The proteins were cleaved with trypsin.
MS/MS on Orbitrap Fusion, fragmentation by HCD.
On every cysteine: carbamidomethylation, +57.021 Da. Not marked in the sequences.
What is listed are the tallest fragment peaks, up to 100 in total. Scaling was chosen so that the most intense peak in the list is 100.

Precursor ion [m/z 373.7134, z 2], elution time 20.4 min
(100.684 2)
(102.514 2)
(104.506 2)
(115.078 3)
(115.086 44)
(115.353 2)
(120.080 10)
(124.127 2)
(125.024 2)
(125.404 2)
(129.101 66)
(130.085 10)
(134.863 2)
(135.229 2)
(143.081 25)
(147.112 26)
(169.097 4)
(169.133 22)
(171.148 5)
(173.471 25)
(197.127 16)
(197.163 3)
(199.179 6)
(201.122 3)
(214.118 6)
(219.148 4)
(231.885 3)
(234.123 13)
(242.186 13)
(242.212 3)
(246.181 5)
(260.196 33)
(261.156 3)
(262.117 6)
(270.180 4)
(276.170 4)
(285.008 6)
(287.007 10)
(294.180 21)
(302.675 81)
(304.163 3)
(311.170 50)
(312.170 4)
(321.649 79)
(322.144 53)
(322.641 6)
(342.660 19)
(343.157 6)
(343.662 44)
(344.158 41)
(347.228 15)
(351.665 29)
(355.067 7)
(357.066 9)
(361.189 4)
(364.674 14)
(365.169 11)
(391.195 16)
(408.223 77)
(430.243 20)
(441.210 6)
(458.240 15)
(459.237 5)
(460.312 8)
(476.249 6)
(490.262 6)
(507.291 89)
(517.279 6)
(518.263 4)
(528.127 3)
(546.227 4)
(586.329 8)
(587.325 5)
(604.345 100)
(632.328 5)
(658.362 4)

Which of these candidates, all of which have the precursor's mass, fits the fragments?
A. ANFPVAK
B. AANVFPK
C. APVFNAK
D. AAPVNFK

Answer: D (AAPVNFK). For the b and y ions, the match counts are 1 for A, 4 for B, 2 for C and 7 for D.

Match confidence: fairly high, 95%
Interpreted peaks:
* 115.086 = a2+
* 120.080 = Imm-F
* 129.101 = y1-H2O+
* 130.085 = y1-NH3+
* 143.081 = b2+
* 147.112 = y1+
* 169.097 = int. AP
* 169.133 = int. PV-CO
* 197.127 = int. PV
* 214.118 = int. VN
* 234.123 = int. NF-CO
* 262.117 = int. NF
* 276.170 = y2-H2O+
* 294.180 = y2+
* 302.675 = y5++
* 311.170 = int. PVN
* 391.195 = y3-NH3+
* 408.223 = y3+
* 458.240 = int. PVNF
* 490.262 = y4-NH3+
* 507.291 = y4+
* 604.345 = y5+